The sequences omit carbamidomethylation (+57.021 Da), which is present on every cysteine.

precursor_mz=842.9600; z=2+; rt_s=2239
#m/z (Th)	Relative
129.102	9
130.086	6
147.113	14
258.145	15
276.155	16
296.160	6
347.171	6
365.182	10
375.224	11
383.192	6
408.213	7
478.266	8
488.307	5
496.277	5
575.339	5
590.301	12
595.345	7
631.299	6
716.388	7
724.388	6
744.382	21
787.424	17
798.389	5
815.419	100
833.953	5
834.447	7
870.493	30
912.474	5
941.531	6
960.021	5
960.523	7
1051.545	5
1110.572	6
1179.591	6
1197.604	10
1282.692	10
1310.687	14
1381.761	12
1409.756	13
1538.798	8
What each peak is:
* 147.113 = y1+ +K
* 276.155 = y2+ +E
* 375.224 = y3+ +V
* 488.307 = y4+ +L
* 575.339 = y5+ +S
* 870.493 = y8+ +PPT
* 941.531 = y9+ +A
* 631.299 = b7+
* 744.382 = b8+ +I
* 815.419 = b9+ +A
* 408.213 = b9++
* 912.474 = b10+ +P
* 1110.572 = b12+ +PT
* 1197.604 = b13+ +S
* 1310.687 = b14+ +L
* 1409.756 = b15+ +V
* 1538.798 = b16+ +E
* 129.102 = y1-H2O+
* 130.086 = y1-NH3+
* 258.145 = y2-H2O+
* 798.389 = b9-NH3+
* 1179.591 = b13-H2O+
* 590.301 = b13-H2O++
* 716.388 = a8+
* 787.424 = a9+
* 1282.692 = a14+
* 1381.761 = a15+
* 833.953 = p-H2O++
* 834.447 = p-NH3++
* 296.160 = internal PPT
* 383.192 = internal PPTS
* 496.277 = internal PPTSL
* 595.345 = internal PPTSLV
Top candidate: RSMGGAAIAPPTSLVEK [almost certain]
Calculated monoisotopic mass: 1683.8978 Da
Mass error: +4.5 ppm
Explained intensity: 90%
Bonds covered: 9 of 16
Source protein: Splicing factor 45 (RBM17, Q96I25)
Position in protein: 168-184
Taxon: Homo sapiens
Neutral mass: 1683.905 Da
Order taken from the database: R1-A7, P11-T12

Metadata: Biological source: Homo sapiens. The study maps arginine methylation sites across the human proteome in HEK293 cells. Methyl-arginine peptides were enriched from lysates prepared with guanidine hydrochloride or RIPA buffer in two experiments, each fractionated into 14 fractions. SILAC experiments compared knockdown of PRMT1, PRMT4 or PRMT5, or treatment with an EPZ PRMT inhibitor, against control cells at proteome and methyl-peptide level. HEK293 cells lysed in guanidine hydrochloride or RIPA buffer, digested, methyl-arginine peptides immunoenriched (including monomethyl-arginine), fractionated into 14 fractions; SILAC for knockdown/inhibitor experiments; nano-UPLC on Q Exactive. Experimental condition: strain: HEK293; material: cells; extract: total proteome; method: SILAC labelling; fraction: 03. Enzyme used for proteolysis: trypsin. Fragmentation was carried out by HCD.